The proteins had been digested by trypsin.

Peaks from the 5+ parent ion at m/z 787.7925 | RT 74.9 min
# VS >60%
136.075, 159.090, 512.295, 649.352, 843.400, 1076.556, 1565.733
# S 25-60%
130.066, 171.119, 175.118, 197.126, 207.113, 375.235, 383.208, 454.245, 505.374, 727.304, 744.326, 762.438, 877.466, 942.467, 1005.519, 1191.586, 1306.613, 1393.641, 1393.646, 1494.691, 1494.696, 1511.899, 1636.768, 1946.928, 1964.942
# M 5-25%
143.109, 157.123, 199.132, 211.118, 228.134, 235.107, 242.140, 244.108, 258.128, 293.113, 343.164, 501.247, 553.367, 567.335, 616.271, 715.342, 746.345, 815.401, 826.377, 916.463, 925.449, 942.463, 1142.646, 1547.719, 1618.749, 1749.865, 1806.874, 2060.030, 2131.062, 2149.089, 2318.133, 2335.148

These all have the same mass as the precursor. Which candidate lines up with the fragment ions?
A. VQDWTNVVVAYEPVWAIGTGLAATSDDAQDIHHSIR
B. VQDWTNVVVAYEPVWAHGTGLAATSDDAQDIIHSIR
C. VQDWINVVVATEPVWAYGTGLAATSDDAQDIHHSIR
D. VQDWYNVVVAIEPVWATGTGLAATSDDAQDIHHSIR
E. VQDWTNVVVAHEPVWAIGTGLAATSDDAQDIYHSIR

VQDWTNVVVAYEPVWAIGTGLAATSDDAQDIHHSIR (A).

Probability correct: 99%
Peak assignments: 175.118 y1 | 375.235 y3 | 512.295 y4 | 649.352 y5 | 762.438 y6 | 877.466 y7 | 1005.519 y8 | 1076.556 y9 | 1191.586 y10 | 1306.613 y11 | 1393.646 y12 | 1494.691 y13 | 1565.733 y14 | 1636.768 y15 | 1749.865 y16 | 1806.874 y17 | 1964.942 y19 | 2335.148 y22 | 228.134 b2 | 343.164 b3 | 744.326 b6 | 843.400 b7 | 942.467 b8 | 1547.719 y14-18 | 1618.749 y15-18 | 1946.928 y19-18 | 2060.030 y20-18 | 2131.062 y21-18 | 2318.133 y22-17 | 727.304 b6-17 | 826.377 b7-17 | 925.449 b8-17 | 815.401 a7 | 197.126 int(PV) | 207.113 int(AY-28) | 235.107 int(AY) | 293.113 int(YE) | 383.208 int(PVW) | 454.245 int(PVWA) | 501.247 int(WTNV) | 136.075 immonium Y | 159.090 immonium W